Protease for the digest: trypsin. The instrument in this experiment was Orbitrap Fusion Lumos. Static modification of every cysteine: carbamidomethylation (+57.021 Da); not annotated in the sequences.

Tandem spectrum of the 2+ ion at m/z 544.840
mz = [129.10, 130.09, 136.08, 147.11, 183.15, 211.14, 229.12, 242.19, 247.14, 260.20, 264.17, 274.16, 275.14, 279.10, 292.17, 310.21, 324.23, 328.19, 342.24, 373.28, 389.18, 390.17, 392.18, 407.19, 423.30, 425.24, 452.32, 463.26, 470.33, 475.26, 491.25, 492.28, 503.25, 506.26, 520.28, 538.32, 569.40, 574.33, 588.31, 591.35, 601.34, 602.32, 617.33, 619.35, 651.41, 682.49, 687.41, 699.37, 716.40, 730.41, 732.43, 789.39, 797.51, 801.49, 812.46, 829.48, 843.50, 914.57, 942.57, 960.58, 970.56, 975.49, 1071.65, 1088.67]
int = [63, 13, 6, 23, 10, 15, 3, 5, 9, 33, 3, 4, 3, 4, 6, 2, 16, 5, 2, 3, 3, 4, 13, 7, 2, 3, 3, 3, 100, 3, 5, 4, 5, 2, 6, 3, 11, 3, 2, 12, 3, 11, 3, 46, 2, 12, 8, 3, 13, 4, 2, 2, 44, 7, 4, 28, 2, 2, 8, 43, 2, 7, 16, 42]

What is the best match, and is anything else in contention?
KYDLVPILK
Chance of being right: 99%
Other contenders: none in contention

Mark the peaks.
129.10 is y1-18; 130.09 is y1-17; 136.08 is immonium Y; 147.11 is y1; 183.15 is internal PI-28; 211.14 is internal PI; 229.12 is internal DL; 242.19 is y2-18; 260.20 is y2; 264.17 is a2; 274.16 is b2-18; 275.14 is b2-17; 279.10 is internal YD; 292.17 is b2; 310.21 is internal LVP; 324.23 is internal PIL; 328.19 is internal DLV; 373.28 is y3; 389.18 is b3-18; 390.17 is b3-17; 392.18 is internal YDL; 407.19 is b3; 423.30 is internal LVPI; 425.24 is internal DLVP; 452.32 is y4-18; 470.33 is y4; 491.25 is internal YDLV; 492.28 is a4; 503.25 is b4-17; 520.28 is b4; 569.40 is y5; 591.35 is a5; 601.34 is b5-18; 602.32 is b5-17; 619.35 is b5; 682.49 is y6; 699.37 is b6-17; 716.40 is b6; 797.51 is y7; 801.49 is a7; 812.46 is b7-17; 829.48 is b7; 914.57 is a8; 942.57 is b8; 960.58 is y8; 1088.67 is p

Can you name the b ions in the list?
b2, b3, b4, b5, b6, b7 and b8.

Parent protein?
Serpin domain-containing protein (g.18493, A0A1B6GD19, Cuerna arida), residues 69 to 77.

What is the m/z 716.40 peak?
Identity of m/z 716.40: b6 - the first 6 residues (KYDLVP), charge 1+.

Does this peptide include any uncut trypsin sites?
1, located after K1.